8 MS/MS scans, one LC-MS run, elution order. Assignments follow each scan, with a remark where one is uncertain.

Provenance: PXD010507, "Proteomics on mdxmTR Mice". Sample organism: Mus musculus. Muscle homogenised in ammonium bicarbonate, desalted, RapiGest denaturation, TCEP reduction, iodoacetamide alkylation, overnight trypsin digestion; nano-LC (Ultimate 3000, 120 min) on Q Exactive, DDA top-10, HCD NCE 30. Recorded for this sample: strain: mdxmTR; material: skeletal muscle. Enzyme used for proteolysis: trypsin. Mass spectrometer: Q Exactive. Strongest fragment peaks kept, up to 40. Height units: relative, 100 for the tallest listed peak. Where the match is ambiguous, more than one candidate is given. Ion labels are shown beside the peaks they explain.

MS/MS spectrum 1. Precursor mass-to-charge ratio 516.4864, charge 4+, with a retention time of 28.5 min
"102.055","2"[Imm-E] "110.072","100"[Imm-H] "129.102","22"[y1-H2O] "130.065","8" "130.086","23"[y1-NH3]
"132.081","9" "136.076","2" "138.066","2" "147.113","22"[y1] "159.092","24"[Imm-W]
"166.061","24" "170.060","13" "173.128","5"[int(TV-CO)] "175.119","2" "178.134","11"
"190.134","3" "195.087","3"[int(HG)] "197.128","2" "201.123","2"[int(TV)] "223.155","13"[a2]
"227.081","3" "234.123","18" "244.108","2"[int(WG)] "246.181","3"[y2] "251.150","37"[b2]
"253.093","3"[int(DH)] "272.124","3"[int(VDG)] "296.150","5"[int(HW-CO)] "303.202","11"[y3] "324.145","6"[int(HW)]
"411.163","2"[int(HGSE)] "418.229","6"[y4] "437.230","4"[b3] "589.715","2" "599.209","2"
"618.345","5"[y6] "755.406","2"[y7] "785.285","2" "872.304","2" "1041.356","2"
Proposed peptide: LHWGSSDDHGSEHTVDGVK
ID confidence: strong
Alternatives: none found
Calculated mass: 2061.9140 Da | Share of listed intensity explained: 74% | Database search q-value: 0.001 | Peptide ends: one end was not made by the enzyme

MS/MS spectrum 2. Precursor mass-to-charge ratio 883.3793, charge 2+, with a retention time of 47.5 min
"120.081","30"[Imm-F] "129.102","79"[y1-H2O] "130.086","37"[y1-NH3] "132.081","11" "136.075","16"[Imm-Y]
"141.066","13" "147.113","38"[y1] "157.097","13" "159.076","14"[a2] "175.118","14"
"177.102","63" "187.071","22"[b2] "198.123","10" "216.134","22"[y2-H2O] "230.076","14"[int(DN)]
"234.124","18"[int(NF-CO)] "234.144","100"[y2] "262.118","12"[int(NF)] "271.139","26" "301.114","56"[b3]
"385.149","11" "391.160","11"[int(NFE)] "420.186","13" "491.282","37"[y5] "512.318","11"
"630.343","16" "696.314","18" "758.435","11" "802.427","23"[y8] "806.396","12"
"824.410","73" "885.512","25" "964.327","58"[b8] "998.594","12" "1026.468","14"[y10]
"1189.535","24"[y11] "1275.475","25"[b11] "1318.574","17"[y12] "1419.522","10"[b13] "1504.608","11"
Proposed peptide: ADNFEYSDPVDGSISK with a sodium ion in place of a proton (+21.982 Da); the site is not settled
ID confidence: strong
Alternatives: none found

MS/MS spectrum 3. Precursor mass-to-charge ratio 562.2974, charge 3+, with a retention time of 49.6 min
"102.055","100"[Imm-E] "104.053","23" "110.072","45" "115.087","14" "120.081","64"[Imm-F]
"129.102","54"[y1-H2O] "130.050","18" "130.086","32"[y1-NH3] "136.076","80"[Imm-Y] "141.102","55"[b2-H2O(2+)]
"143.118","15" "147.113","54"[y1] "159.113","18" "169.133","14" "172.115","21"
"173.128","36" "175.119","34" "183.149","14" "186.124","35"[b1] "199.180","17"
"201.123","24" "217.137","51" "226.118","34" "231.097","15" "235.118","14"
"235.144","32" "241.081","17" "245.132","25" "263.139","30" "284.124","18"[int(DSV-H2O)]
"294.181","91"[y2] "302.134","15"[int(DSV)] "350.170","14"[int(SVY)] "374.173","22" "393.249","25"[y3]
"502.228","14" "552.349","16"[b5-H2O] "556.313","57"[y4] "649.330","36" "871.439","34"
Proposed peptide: [+57.0215]-KLGLTEEDSVYVFK
ID confidence: very weak
Alternatives: none found

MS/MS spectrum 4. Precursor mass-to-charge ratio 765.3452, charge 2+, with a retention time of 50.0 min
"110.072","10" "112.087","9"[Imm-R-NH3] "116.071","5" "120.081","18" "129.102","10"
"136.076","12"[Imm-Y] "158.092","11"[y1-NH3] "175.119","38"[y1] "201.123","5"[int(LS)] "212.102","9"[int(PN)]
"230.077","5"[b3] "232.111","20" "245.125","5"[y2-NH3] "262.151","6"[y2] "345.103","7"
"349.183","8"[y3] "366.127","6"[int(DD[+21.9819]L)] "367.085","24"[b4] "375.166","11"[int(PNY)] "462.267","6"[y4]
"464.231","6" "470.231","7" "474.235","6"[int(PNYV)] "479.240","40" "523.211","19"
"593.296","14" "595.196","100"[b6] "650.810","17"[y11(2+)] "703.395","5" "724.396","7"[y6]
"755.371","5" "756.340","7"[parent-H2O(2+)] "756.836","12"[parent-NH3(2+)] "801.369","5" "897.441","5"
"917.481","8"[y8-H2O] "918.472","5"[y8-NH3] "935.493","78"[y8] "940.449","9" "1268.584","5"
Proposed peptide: GGDDLDPNYVLSSR + a sodium ion in place of a proton (+21.982 Da) (site open)
ID confidence: strong
Alternatives: none found

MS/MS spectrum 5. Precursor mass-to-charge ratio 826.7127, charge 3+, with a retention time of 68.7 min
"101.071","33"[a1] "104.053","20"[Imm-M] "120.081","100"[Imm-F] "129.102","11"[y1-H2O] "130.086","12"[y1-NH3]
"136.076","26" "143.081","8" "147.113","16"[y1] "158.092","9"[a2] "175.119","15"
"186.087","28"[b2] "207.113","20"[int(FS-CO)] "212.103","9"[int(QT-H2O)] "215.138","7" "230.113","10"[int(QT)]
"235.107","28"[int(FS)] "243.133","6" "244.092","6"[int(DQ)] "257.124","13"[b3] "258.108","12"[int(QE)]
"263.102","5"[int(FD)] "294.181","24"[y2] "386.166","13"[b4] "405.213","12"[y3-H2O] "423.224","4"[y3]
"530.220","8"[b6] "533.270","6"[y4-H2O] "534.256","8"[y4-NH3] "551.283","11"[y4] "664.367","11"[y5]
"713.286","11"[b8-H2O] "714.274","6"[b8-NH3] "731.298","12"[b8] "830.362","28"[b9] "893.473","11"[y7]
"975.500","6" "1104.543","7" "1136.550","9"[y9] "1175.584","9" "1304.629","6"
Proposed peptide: [+57.0215]-AGAEGSSNVFSMFDQTQIQEFK
ID confidence: moderate
Alternatives: none found

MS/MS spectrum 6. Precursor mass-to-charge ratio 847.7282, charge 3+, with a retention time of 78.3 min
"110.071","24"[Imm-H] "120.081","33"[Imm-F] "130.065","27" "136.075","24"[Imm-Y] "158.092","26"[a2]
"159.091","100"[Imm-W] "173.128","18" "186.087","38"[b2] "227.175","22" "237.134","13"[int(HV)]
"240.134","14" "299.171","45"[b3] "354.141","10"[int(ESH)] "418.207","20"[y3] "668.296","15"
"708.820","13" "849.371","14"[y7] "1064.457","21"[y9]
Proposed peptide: NALFC[+57.0215]LETAWASISQSQESHVY
ID confidence: weak
Alternatives: none found

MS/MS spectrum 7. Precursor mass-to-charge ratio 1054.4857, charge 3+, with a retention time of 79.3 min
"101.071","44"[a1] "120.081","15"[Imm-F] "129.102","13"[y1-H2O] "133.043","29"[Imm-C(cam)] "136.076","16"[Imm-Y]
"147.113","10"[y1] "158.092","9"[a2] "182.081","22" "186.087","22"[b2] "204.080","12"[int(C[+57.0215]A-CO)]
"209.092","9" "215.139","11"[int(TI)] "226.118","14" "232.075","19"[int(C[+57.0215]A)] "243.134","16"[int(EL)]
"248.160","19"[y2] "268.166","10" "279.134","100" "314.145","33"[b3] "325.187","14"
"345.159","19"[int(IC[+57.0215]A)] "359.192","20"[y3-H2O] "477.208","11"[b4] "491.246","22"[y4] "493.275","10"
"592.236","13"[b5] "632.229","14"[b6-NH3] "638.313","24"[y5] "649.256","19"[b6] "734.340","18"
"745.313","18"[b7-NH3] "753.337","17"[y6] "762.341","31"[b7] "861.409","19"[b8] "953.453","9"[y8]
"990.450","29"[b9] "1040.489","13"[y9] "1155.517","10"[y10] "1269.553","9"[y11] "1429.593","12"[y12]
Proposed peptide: [+57.0215]-AGQYDGLVELATIC[+57.0215]ALC[+57.0215]NDSSLDFNETK
ID confidence: moderate
Alternatives: none found

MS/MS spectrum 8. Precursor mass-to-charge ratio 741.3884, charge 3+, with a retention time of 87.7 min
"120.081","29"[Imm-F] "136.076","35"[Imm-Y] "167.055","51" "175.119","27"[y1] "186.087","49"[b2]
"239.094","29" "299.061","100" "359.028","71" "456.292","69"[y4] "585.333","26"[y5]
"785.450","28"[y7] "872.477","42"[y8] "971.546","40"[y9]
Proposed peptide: ANYAENFIQSIVSTVEPALR
ID confidence: strong
Alternatives: none found
Calculated mass: 2221.1379 Da | Share of listed intensity explained: 58% | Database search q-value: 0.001 | Peptide ends: one end was not made by the enzyme